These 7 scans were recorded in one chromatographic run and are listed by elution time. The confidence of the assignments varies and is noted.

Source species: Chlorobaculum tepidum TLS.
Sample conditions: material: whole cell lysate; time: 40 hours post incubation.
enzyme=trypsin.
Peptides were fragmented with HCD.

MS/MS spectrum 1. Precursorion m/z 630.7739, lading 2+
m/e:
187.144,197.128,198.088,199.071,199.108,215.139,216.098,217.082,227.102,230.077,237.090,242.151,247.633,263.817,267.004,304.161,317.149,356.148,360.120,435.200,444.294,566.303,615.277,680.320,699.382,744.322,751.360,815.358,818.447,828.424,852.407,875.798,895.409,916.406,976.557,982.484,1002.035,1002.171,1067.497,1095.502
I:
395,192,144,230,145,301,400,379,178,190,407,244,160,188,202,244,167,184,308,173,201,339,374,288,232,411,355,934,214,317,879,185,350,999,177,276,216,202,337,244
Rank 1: unidentified

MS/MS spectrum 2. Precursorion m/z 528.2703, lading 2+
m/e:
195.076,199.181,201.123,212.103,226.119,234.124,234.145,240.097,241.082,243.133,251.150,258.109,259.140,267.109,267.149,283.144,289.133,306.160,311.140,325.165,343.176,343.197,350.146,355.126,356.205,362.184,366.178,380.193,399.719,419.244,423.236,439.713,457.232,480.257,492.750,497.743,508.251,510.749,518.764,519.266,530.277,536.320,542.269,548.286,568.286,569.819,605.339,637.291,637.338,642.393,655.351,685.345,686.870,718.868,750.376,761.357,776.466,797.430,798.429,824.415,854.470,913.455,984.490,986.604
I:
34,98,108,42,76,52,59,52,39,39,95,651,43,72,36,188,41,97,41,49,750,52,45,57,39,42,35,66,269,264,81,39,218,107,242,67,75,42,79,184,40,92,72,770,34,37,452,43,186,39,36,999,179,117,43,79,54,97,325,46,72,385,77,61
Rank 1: AADLHELMR
Certainty: confident, 99%
Runners-up: none close
From protein: Adenylylsulfate reductase, alpha subunit (apsA, Q8KE27) | Position in protein: 579-587 | Cleavage: one end was not made by the enzyme
Ions assigned:
y5 685.35
y4 548.29
y5(2+) 343.18
b3 258.11
y7 913.46
y6 798.43
y6(2+) 399.72
y3 419.24
y8(2+) 492.75
y7(2+) 457.23
p-H2O(2+) 519.27
a5 480.26
y2 306.16
LH internal 251.15
y8 984.49
b5 508.25
HE internal 267.11
LHE internal 380.19
b3-H2O 240.10
b6 637.29
b7 750.38
LHE-H2O internal 362.18
y2-NH3 289.13
y4-H2O 530.28
EL internal 243.13
DLH internal 366.18

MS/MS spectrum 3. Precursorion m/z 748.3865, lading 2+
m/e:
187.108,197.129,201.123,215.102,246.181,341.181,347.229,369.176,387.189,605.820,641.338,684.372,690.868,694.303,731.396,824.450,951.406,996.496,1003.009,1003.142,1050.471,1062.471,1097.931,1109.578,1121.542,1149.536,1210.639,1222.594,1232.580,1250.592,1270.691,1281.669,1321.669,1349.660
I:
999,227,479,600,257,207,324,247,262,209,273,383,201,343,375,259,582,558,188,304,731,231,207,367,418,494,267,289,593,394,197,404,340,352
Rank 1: DVATLGDAGEVVTVK with a sodium ion in place of a proton (+21.982 Da); the site is not settled
Certainty: probable, 90%
Runners-up: none close
From protein: Large ribosomal subunit protein bL9 (rplI, Q8KAM4) | Position in protein: 8-22
Ions assigned:
a2 187.11
b11 1050.47
b2 215.10
b13-H2O 1232.58
b10 951.41
y10 996.50
b12 1149.54
VT internal 201.12
a12 1121.54
y13 1281.67
b13 1250.59
y11 1109.58
b14 1349.66
b7 694.30
a14 1321.67
y3 347.23
a13 1222.59
y13(2+) 641.34
y12 1210.64
b4 387.19
y2 246.18
b4-H2O 369.18
y12(2+) 605.82
y14(2+) 690.87

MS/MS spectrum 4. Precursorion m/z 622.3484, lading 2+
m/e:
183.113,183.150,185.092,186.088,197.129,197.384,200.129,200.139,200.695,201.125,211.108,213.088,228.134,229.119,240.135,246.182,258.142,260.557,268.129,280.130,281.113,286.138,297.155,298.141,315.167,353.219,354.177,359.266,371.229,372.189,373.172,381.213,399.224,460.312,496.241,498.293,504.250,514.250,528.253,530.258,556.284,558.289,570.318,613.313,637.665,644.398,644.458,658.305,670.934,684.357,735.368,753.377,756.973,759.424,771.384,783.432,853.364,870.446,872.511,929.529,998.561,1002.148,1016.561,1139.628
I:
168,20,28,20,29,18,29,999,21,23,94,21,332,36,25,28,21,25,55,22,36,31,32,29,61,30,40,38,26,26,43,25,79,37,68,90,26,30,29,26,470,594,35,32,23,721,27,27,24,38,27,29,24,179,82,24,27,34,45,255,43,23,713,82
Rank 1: NLSGIDPSTLVK
Certainty: confident, 99%
Runners-up: none close
From protein: Phosphoglucomutase/phosphomannomutase family protein (CT0279, Q8KFP3) | Position in protein: 132-143
Ions assigned:
a2 200.14
y6 644.40
y10 1016.56
b2 228.13
y9 929.53
y7 759.42
LS-H2O internal 183.11
b2-NH3 211.11
PSTLV internal 498.29
PSTL internal 399.22
b3 315.17
y8 872.51
y10-H2O 998.56
SGID internal 373.17
b4-H2O 354.18
y3 359.27
y4 460.31
ID internal 229.12
b3-H2O 297.16
GID internal 286.14
b3-NH3 298.14
y2 246.18
PS internal 185.09
LSGI internal 371.23
b4 372.19
LS internal 201.13
DP internal 213.09

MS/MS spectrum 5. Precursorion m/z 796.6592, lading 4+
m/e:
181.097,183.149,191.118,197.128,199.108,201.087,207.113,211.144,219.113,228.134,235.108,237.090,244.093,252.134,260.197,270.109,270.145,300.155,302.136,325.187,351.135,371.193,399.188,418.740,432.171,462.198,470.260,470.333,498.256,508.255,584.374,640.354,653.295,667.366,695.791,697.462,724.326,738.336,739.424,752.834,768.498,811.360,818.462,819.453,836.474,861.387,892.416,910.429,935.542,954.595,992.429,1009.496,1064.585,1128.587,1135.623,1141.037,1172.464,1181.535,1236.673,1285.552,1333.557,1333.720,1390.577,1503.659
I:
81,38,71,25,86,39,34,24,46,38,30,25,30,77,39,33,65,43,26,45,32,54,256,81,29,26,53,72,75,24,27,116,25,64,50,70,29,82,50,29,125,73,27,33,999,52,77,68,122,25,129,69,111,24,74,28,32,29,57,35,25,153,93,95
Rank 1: GTELHDASVVGDTVGDPFKDTSSVALNPIIK isolated at M+1
Certainty: probable, 90%
Runners-up: none close
From protein: K(+)-insensitive pyrophosphate-energized proton pump (hppA, Q8KDT8) | Position in protein: 670-700
Ions assigned:
y7 768.50
b9-H2O 892.42
b8 811.36
y4 470.33
y6 697.46
b10 1009.50
b9 910.43
y2 260.20
b3-H2O 270.11
b7 724.33
b12 1181.54
y5 584.37
b6 653.30
y9 954.60
y22-NH3(2+) 1128.59

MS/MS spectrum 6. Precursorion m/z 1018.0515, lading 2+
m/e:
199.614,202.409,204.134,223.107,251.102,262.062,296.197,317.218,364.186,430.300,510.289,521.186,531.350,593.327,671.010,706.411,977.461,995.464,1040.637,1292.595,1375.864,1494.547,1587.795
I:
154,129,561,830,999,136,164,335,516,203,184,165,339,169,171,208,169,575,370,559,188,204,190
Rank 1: SYIASDEKTPAEIVTILGK
Certainty: probable, 90%
Runners-up: none close
From protein: NmrA-like domain-containing protein (CT1084, Q8KDG6) | Position in protein: 201-219 | Cleavage: one end was not made by the enzyme
Ions assigned:
b2 251.10
a2 223.11
b9 995.46
y2 204.13
b12 1292.60
b3 364.19
y10 1040.64
y5 531.35
y3 317.22
y4 430.30
b15-H2O 1587.80
PAEIV internal 510.29
b9-H2O 977.46

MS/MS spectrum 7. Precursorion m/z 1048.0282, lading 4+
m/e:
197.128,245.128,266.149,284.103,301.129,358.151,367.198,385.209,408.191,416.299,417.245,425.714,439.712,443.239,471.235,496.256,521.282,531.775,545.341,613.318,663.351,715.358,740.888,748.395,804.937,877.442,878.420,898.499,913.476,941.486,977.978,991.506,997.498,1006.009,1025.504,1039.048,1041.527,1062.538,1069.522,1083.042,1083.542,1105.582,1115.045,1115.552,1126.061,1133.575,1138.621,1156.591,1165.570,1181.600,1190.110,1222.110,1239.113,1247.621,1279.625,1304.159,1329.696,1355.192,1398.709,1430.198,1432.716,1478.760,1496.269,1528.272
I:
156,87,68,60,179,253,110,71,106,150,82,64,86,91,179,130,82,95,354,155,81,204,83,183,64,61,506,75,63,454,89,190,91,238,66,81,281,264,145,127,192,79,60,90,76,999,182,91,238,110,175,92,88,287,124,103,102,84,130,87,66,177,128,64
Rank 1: YHGLPFYIAAPVSTIDITM[Oxidation]AEGSEIPIEERNPDELRK isolated at M+1
Certainty: confident, 99%
Runners-up: none close
From protein: Methylthioribose-1-phosphate isomerase (mtnA, Q8KBH1) | Position in protein: 268-304
Ions assigned:
b10 1133.58
b7 878.42
y16(2+) 941.49
y4 545.34
y22-CH4SO(2+) 1247.62
y18(2+) 1041.53
b9 1062.54
b3 358.15
y20(2+) 1165.57
y17(2+) 1006.01
b6 715.36
y19-CH4SO(2+) isotope 1083.54
b8 991.51
y12(2+) 748.40
b4 471.24
b2 301.13
y12-NH3 1478.76
y21-CH4SO(2+) 1190.11
PV internal 197.13
PVSTID internal 613.32
y3 416.30
b8(2+) 496.26
y27-CH4SO(2+) 1496.27
y19-CH4SO(2+) 1083.04
y22(2+) 1279.63
PFY internal 408.19
b12 1329.70
b9(2+) 531.78
y21(2+) 1222.11
y17-NH3(2+) 997.50
a4 443.24
y19(2+) isotope 1115.55
PF internal 245.13
y25(2+) 1430.20
b7(2+) 439.71
PFYIAA internal 663.35
a10 1105.58
PVST internal 385.21
y27(2+) 1528.27
y13(2+) 804.94
y19(2+) 1115.05